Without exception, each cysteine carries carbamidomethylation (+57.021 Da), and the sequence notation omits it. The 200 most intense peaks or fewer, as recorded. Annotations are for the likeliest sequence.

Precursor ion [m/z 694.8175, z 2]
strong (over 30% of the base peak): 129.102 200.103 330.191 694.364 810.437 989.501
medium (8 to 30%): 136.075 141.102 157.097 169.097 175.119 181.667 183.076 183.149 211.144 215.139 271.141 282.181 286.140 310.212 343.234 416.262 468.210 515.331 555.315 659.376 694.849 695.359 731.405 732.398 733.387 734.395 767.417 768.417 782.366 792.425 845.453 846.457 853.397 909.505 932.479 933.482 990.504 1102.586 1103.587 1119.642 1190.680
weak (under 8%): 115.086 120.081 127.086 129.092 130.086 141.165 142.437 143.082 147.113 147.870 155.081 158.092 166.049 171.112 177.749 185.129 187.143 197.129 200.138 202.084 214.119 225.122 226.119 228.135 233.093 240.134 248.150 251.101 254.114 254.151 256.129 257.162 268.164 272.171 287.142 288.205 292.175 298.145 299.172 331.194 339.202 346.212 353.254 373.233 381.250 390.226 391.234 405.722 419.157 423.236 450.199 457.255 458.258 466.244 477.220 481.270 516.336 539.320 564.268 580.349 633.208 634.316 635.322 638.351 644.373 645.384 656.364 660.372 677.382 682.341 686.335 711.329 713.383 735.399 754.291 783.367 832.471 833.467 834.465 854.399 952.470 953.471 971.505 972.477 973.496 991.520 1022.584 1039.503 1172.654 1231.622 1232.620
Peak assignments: 175.119 = y1 +R | 477.220 = y4 +NGM | 711.329 = y6 +YA | 782.366 = y7 +A | 853.397 = y8 +A | 952.470 = y9 +V | 1039.503 = y10 +S | 158.092 = y1-NH3 | 419.157 = b4-H2O | 136.075 = imm. Y | 783.367 = y7 iso1 | 854.399 = y8 iso1 | 953.471 = y9 iso1
Peptide matches:
- ADYSVAAYANGMR: 90%
Modifications: none
Chemical formula: C59H89N17O20S
Monoisotopic mass: 1387.6190 Da
Error: +1.0 ppm
Intensity explained: 9%
Bonds covered: 7 of 12
Order not fixed by the main ion series: A1-Y3, Y8-A9, N10-M12
Probably mixed in: AQAPLVPGTPDPVK (2+), giving 147.113 = y1 | 200.103 = b2 | 271.141 = b3 | 343.234 = y3 | 555.315 = y5 | 580.349 = b6 | 656.364 = y6 | 713.383 = y7 | 810.437 = y8 | 909.505 = y9 | 1022.584 = y10 | 1119.642 = y11 | 1190.680 = y12

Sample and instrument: Species: Mycobacterium tuberculosis H37Rv. Protease: trypsin. The mass spectrometer used for acquisition was Orbitrap Eclipse.